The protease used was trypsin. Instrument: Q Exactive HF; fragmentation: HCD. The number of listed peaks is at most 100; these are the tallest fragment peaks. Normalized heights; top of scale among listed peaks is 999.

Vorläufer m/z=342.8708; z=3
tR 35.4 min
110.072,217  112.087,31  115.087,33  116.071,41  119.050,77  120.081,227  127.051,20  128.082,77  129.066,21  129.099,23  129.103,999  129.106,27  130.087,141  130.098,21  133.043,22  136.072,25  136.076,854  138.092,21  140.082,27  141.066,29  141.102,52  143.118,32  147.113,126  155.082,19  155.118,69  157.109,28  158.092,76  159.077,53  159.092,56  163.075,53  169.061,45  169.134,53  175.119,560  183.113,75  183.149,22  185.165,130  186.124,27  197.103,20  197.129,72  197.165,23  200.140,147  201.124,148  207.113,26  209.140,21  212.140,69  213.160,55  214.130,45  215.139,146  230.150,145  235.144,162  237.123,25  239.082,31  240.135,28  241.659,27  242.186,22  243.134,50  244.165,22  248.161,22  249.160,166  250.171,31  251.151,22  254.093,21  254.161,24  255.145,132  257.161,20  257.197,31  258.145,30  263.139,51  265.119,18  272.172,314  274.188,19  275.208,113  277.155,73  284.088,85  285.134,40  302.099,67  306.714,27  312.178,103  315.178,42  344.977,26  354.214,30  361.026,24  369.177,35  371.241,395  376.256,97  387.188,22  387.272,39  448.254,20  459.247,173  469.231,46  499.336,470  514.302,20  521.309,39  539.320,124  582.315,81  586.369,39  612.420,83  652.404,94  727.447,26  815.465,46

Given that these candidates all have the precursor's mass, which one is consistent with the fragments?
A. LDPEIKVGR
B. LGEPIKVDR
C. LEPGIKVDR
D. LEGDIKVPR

D fits best.

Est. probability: 99%
Annotated peaks: 112.09 -> imm R-NH3, 157.11 -> y1-H2O+, 158.09 -> y1-NH3+, 175.12 -> y1+, 186.12 -> y3++, 215.14 -> a2+, 241.66 -> y4-NH3++, 243.13 -> b2+, 250.17 -> y4++, 254.16 -> y2-H2O+, 255.15 -> y2-NH3+, 272.17 -> y2+, 284.09 -> EGD-H2O internal, 302.10 -> EGD internal, 306.71 -> y5++, 354.21 -> y3-NH3+, 371.24 -> y3+, 448.25 -> y8-H2O++, 499.34 -> y4+, 612.42 -> y5+, 727.45 -> y6+